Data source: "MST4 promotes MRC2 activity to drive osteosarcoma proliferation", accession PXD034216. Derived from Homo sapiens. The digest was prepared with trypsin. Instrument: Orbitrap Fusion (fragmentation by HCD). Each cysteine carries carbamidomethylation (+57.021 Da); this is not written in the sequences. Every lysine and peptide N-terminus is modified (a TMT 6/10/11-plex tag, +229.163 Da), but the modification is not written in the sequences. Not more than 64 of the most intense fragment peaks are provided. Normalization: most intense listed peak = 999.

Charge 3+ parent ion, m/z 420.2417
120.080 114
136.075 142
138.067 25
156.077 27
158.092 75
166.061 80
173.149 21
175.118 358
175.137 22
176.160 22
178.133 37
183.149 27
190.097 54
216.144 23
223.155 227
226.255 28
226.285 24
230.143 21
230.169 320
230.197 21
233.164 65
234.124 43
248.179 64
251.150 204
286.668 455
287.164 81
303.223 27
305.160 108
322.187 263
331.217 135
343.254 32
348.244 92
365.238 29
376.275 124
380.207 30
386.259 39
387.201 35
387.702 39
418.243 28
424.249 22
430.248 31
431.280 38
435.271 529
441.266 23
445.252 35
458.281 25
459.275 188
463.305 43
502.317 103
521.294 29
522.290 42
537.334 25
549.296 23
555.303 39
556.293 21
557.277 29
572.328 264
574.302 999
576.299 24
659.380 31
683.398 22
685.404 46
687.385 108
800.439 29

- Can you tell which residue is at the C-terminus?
  R = arginine.

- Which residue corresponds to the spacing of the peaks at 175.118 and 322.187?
  Here the gap is 147.069, a match for phenylalanine (F) with its residue mass of 147.068.

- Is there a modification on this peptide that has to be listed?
  No modification to report.

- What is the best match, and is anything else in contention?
  TQDIHIFR
Match confidence: near certain
Competing matches: none found

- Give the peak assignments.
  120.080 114 imm(F)
136.075 142 ?
138.067 25 ?
156.077 27 ?
158.092 75 y1-17
166.061 80 ?
173.149 21 ?
175.118 358 y1
175.137 22 ?
176.160 22 ?
178.133 37 ?
183.149 27 ?
190.097 54 ?
216.144 23 ?
223.155 227 internal IH-28
226.255 28 ?
226.285 24 ?
230.143 21 ?
230.169 320 intact tag
230.197 21 ?
233.164 65 ?
234.124 43 ?
248.179 64 ?
251.150 204 internal IH
286.668 455 y4(2+)
287.164 81 ?
303.223 27 a1
305.160 108 y2-17
322.187 263 y2
331.217 135 b1
343.254 32 ?
348.244 92 ?
365.238 29 ?
376.275 124 ?
380.207 30 ?
386.259 39 ?
387.201 35 ?
387.702 39 ?
418.243 28 y3-17
424.249 22 ?
430.248 31 ?
431.280 38 a2
435.271 529 y3
441.266 23 b2-18
445.252 35 ?
458.281 25 ?
459.275 188 b2
463.305 43 ?
502.317 103 ?
521.294 29 ?
522.290 42 ?
537.334 25 ?
549.296 23 ?
555.303 39 y4-17
556.293 21 b3-18
557.277 29 b3-17
572.328 264 y4
574.302 999 b3
576.299 24 ?
659.380 31 ?
683.398 22 ?
685.404 46 ?
687.385 108 b4
800.439 29 y6

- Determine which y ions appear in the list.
  y1, y2, y3, y4 and y6.

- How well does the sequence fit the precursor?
  Expected m/z 420.2417; deviation 0.0 ppm.